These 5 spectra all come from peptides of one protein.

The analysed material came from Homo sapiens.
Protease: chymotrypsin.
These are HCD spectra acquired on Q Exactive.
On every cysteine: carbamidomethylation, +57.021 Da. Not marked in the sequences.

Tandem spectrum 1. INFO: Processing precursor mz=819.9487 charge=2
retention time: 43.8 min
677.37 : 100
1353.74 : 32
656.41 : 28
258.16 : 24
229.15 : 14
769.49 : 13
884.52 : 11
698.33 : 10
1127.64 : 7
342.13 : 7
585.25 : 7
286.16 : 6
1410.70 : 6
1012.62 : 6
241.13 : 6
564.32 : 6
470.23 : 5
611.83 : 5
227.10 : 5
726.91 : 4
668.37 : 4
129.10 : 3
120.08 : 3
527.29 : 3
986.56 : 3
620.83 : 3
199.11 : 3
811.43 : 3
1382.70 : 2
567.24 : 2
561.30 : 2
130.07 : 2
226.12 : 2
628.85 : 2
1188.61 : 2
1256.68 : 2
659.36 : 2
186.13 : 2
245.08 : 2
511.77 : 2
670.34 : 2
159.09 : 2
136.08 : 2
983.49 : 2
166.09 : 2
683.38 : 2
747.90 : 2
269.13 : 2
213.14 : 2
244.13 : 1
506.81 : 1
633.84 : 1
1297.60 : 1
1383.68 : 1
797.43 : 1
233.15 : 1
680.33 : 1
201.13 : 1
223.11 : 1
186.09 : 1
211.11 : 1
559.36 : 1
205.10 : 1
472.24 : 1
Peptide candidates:
- WVPEDKDIPARVTL [99%]
Annotated peaks:
| m/z | ion |
|---|---|
| 159.09 | immonium W |
| 199.11 | int. PE-28 |
| 201.13 | int. VT |
| 227.10 | int. PE |
| 233.15 | y2 |
| 244.13 | int. DK |
| 245.08 | int. ED |
| 258.16 | a2 |
| 286.16 | b2 |
| 342.13 | int. PED |
| 470.23 | int. PEDK |
| 472.24 | int. DKDI |
| 506.81 | y9^2+ |
| 559.36 | y5 |
| 564.32 | y10^2+ |
| 585.25 | int. PEDKD |
| 628.85 | y11^2+ |
| 656.41 | y6 |
| 668.37 | y12-18^2+ |
| 677.37 | y12^2+ |
| 698.33 | int. PEDKDI |
| 726.91 | y13^2+ |
| 769.49 | y7 |
| 811.43 | p-17^2+ |
| 884.52 | y8 |
| 983.49 | b8 |
| 1012.62 | y9 |
| 1127.64 | y10 |
| 1256.68 | y11 |
| 1353.74 | y12 |

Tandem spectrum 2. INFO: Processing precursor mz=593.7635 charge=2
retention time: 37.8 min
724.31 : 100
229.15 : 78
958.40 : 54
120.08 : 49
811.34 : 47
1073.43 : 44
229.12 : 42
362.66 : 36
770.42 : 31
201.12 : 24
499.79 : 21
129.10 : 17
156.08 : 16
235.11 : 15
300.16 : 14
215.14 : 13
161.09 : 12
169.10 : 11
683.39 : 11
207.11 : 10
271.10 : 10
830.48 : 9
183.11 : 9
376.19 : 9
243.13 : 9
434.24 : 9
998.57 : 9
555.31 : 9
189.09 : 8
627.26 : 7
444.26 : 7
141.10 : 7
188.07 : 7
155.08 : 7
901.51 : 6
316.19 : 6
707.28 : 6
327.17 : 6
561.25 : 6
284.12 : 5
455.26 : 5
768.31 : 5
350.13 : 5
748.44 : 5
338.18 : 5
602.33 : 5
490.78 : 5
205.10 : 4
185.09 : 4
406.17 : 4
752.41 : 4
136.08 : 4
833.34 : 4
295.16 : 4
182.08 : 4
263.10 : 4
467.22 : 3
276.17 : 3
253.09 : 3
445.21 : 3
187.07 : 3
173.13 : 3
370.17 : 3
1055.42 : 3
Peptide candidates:
- IDFSPCERY [99%]
Annotated peaks:
| m/z | ion |
|---|---|
| 120.08 | immonium F |
| 136.08 | immonium Y |
| 182.08 | y1 |
| 185.09 | int. SP |
| 201.12 | a2 |
| 207.11 | int. FS-28 |
| 229.12 | b2 |
| 235.11 | int. FS |
| 263.10 | int. DF |
| 338.18 | y2 |
| 350.13 | int. DFS |
| 362.66 | y5^2+ |
| 376.19 | b3 |
| 406.17 | y6^2+ |
| 445.21 | b4-18 |
| 467.22 | y3 |
| 627.26 | y4 |
| 707.28 | y5-17 |
| 724.31 | y5 |
| 811.34 | y6 |
| 958.40 | y7 |
| 1055.42 | y8-18 |
| 1073.43 | y8 |

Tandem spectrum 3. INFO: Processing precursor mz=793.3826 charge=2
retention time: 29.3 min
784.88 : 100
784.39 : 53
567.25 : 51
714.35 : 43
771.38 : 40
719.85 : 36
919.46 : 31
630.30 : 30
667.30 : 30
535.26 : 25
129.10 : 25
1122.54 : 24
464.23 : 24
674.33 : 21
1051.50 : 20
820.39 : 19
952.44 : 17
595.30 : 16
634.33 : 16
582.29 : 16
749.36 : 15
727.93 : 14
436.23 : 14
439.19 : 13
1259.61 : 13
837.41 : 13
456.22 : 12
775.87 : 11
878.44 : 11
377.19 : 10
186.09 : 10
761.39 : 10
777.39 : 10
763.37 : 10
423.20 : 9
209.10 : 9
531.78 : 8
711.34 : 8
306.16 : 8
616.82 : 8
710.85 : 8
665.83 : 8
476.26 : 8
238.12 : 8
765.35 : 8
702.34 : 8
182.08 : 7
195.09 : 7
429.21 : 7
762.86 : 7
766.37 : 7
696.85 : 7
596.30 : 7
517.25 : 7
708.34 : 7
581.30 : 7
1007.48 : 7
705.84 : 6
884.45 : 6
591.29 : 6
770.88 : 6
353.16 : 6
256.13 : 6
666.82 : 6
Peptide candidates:
- ASPAHAVDAVKNADGY [99%]
Annotated peaks:
| m/z | ion |
|---|---|
| 182.08 | y1 |
| 186.09 | int. NA |
| 209.10 | int. AH |
| 238.12 | b3-18 |
| 256.13 | b3 |
| 306.16 | int. PAH |
| 377.19 | int. PAHA |
| 423.20 | int. HAVD |
| 429.21 | int. KNAD |
| 436.23 | a5 |
| 464.23 | b5 |
| 476.26 | int. PAHAV |
| 517.25 | b6-18 |
| 535.26 | b6 |
| 581.30 | b12^2+ |
| 591.29 | int. PAHAVD |
| 616.82 | b13^2+ |
| 630.30 | y12^2+ |
| 634.33 | b7 |
| 665.83 | y13^2+ |
| 667.30 | y6 |
| 674.33 | b14^2+ |
| 705.84 | y14-17^2+ |
| 714.35 | y14^2+ |
| 749.36 | b8 |
| 766.37 | y7 |
| 784.88 | p-17^2+ |
| 820.39 | b9 |
| 837.41 | y8 |
| 919.46 | b10 |
| 952.44 | y9 |
| 1051.50 | y10 |
| 1122.54 | y11 |
| 1259.61 | y12 |

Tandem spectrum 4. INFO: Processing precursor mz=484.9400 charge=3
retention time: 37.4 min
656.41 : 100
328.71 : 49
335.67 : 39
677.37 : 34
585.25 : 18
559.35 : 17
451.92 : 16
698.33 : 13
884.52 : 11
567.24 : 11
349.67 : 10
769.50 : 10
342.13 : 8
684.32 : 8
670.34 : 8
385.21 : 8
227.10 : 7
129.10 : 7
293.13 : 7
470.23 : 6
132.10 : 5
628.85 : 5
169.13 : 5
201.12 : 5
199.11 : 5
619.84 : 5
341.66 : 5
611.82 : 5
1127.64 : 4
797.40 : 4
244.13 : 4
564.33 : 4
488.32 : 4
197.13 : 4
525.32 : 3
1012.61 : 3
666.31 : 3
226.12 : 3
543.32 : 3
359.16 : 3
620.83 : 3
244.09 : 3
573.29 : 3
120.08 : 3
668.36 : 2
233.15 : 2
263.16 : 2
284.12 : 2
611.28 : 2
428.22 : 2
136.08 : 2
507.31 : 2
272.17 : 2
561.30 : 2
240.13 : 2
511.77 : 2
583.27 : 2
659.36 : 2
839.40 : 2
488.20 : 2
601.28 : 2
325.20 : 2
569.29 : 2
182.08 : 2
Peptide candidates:
- VPEDKDIPARVTL [99%]
Annotated peaks:
| m/z | ion |
|---|---|
| 132.10 | y1 |
| 169.13 | a2 |
| 197.13 | b2 |
| 199.11 | int. PE-28 |
| 201.12 | int. VT |
| 227.10 | int. PE |
| 233.15 | y2 |
| 244.13 | int. DK |
| 325.20 | int. PAR |
| 328.71 | y6^2+ |
| 342.13 | int. PED |
| 359.16 | int. DKD |
| 451.92 | y12^3+ |
| 488.20 | int. EDKD |
| 488.32 | y4 |
| 525.32 | int. PARVT |
| 559.35 | y5 |
| 561.30 | b10^2+ |
| 564.33 | y10^2+ |
| 569.29 | b5 |
| 585.25 | int. PEDKD |
| 619.84 | y11-18^2+ |
| 628.85 | y11^2+ |
| 656.41 | y6 |
| 666.31 | b6-18 |
| 668.36 | y12-18^2+ |
| 677.37 | y12^2+ |
| 684.32 | b6 |
| 698.33 | int. PEDKDI |
| 769.50 | y7 |
| 797.40 | b7 |
| 884.52 | y8 |
| 1012.61 | y9 |
| 1127.64 | y10 |

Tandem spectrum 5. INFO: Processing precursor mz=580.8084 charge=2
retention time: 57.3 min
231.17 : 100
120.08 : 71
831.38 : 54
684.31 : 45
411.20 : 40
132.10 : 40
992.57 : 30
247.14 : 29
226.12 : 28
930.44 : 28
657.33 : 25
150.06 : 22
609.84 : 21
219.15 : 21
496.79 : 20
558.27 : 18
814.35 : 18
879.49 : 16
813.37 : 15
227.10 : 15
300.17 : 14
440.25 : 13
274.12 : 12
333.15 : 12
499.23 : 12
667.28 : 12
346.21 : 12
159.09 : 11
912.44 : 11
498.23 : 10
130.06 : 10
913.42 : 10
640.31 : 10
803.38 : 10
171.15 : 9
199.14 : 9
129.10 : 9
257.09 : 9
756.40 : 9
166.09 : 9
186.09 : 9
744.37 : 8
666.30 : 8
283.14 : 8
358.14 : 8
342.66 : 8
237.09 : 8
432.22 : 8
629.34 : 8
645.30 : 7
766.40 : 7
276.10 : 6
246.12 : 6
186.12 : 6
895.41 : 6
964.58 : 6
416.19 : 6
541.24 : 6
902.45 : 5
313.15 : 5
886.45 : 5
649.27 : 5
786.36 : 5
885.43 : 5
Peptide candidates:
- WSPQGQFVVL [99%]
Annotated peaks:
| m/z | ion |
|---|---|
| 120.08 | immonium F |
| 132.10 | y1 |
| 159.09 | immonium W |
| 171.15 | int. VV-28 |
| 186.09 | int. QG |
| 199.14 | int. VV |
| 219.15 | int. FV-28 |
| 226.12 | int. PQ |
| 231.17 | y2 |
| 246.12 | a2 |
| 247.14 | int. FV |
| 274.12 | b2 |
| 283.14 | int. PQG |
| 313.15 | int. SPQ |
| 333.15 | int. GQF |
| 346.21 | int. FVV |
| 411.20 | int. PQGQ |
| 432.22 | int. GQFV |
| 499.23 | b4 |
| 558.27 | int. PQGQF |
| 657.33 | int. PQGQFV |
| 666.30 | b6-18 |
| 667.28 | b6-17 |
| 684.31 | b6 |
| 803.38 | a7 |
| 813.37 | b7-18 |
| 814.35 | b7-17 |
| 831.38 | b7 |
| 902.45 | a8 |
| 912.44 | b8-18 |
| 913.42 | b8-17 |
| 930.44 | b8 |

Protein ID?
Eukaryotic translation initiation factor 3 subunit B (EIF3B, P55884).

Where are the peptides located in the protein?
ASPAHAVDAVKNADGY (238-253), IDFSPCERY (379-387), WVPEDKDIPARVTL (482-495), VPEDKDIPARVTL (483-495), WSPQGQFVVL (616-625).

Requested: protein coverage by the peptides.
49 of 814 residues, which is 6%.